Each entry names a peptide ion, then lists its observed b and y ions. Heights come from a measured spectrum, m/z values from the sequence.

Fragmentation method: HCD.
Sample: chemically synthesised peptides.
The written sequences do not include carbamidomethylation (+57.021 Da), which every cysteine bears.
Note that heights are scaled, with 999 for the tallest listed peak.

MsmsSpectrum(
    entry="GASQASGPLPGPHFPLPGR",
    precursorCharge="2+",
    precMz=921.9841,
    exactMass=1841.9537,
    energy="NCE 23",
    masses=[329.193, 539.330, 559.247, 671.375, 686.398, 714.891, 750.410, 769.384, 1074.584, 1157.570, 1284.721, 1304.638, 1341.743, 1514.775],
    heights=[514, 671, 106, 263, 130, 124, 80, 464, 999, 250, 276, 445, 136, 76],
    assignment=["y3", "y5", "b7", "y13(2+)", "y6", "y14(2+)", "y15(2+)", "b9", "y10", "b13", "y12", "b14", "y13", "b16"]
)

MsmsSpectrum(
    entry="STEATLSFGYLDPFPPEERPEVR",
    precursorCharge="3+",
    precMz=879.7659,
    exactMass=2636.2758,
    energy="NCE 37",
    masses=[175.119, 189.087, 274.187, 318.130, 389.167, 393.217, 500.283, 506.265, 554.791, 628.325, 656.384, 676.852, 785.426, 900.949, 974.484, 1011.522, 1018.000, 1074.542, 1108.575, 1352.696],
    heights=[248, 63, 184, 50, 21, 25, 95, 51, 410, 30, 31, 999, 45, 42, 39, 34, 50, 41, 75, 45],
    assignment=["y1", "b2", "y2", "b3", "b4", "y6(2+)", "y4", "y8(2+)", "y9(2+)", "y10(2+)", "y5", "y11(2+)", "y6", "y15(2+)", "y16(2+)", "y8", "y17(2+)", "y18(2+)", "y9", "y11"]
)

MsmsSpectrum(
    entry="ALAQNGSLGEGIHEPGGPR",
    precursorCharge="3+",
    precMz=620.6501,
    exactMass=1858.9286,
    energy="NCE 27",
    masses=[175.119, 185.128, 256.166, 272.172, 375.188, 384.224, 460.241, 483.267, 553.273, 609.815, 612.310, 653.331, 681.842, 738.863, 749.369, 794.889, 802.892, 838.411, 919.474, 1048.517, 1105.538],
    heights=[27, 334, 103, 60, 34, 39, 67, 184, 293, 155, 82, 178, 557, 999, 125, 175, 226, 769, 54, 31, 70],
    assignment=["y1", "b2", "b3", "y2", "y7(2+)", "b4", "y9(2+)", "y5", "y11(2+)", "y12(2+)", "y6", "y13(2+)", "y14(2+)", "y15(2+)", "y7", "b17(2+)", "y16(2+)", "y17(2+)", "y9", "y10", "y11"]
)

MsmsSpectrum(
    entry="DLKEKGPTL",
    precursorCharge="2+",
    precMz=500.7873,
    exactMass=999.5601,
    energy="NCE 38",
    masses=[132.102, 229.118, 233.150, 330.202, 336.190, 357.213, 384.716, 386.732, 387.224, 435.240, 443.274, 486.256, 515.319, 614.351, 644.361, 671.372, 768.425, 772.456, 869.473, 885.540],
    heights=[310, 184, 313, 448, 13, 47, 54, 622, 569, 53, 356, 265, 730, 70, 892, 193, 13, 999, 23, 18],
    assignment=["y1", "b2", "y2", "y3", "b6(2+)", "b3", "b7(2+)", "y7(2+)", "y4", "b8(2+)", "y8(2+)", "b4", "y5", "b5", "y6", "b6", "b7", "y7", "b8", "y8"]
)

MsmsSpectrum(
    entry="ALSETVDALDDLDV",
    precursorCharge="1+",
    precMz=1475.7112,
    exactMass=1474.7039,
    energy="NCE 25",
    masses=[401.203, 502.251, 601.319, 716.346, 787.383, 875.399, 900.467, 1015.494, 1130.521, 1243.605, 1358.632],
    heights=[196, 237, 433, 642, 999, 347, 856, 568, 784, 613, 839],
    assignment=["b4", "b5", "b6", "b7", "b8", "y8", "b9", "b10", "b11", "b12", "b13"]
)

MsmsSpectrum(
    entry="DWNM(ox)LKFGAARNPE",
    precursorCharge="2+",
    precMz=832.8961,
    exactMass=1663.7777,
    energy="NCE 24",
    masses=[148.060, 245.113, 302.114, 359.156, 416.156, 515.257, 563.192, 586.294, 625.322, 653.822, 657.331, 676.276, 682.343, 710.843, 714.353, 759.370, 775.383, 804.371, 861.421, 951.439, 989.516, 1102.600],
    heights=[82, 324, 106, 103, 180, 90, 366, 199, 128, 145, 72, 172, 416, 559, 531, 169, 999, 112, 748, 177, 357, 173],
    assignment=["y1", "y2", "b2", "y3", "b3", "y4", "b4", "y5", "y11(2+)", "b11(2+)", "y6", "b5", "y12(2+)", "b12(2+)", "y7", "b13(2+)", "y13(2+)", "b6", "y8", "b7", "y9", "y10"]
)

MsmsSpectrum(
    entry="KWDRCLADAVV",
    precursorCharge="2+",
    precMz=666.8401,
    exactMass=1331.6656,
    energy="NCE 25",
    masses=[118.086, 217.155, 288.192, 315.182, 430.208, 430.216, 465.734, 474.256, 523.248, 558.766, 586.310, 602.793, 608.301, 859.424, 903.472, 930.461, 1018.499, 1045.488, 1116.526, 1204.578, 1215.594],
    heights=[19, 54, 6, 6, 21, 21, 30, 5, 182, 604, 12, 5, 999, 15, 12, 26, 15, 31, 69, 32, 11],
    assignment=["y1", "y2", "y3", "b2", "b3", "b6(2+)", "b7(2+)", "y5", "b8(2+)", "b9(2+)", "b4", "y10(2+)", "b10(2+)", "b6", "y8", "b7", "y9", "b8", "b9", "y10", "b10"]
)

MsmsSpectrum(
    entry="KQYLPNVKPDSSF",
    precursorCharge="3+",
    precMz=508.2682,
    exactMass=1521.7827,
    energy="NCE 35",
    masses=[166.086, 253.118, 257.161, 315.684, 340.150, 420.224, 422.240, 495.748, 533.308, 534.814, 552.230, 592.327, 630.361, 635.843, 679.359, 680.325, 744.404, 779.393, 843.472, 893.436, 971.567],
    heights=[999, 124, 53, 8, 5, 103, 20, 15, 309, 8, 54, 26, 12, 10, 12, 55, 63, 22, 91, 11, 21],
    assignment=["y1", "y2", "b2", "b5(2+)", "y3", "b3", "b7(2+)", "y9(2+)", "b4", "b9(2+)", "y5", "b10(2+)", "b5", "b11(2+)", "b12(2+)", "y6", "b6", "y7", "b7", "y8", "b8"]
)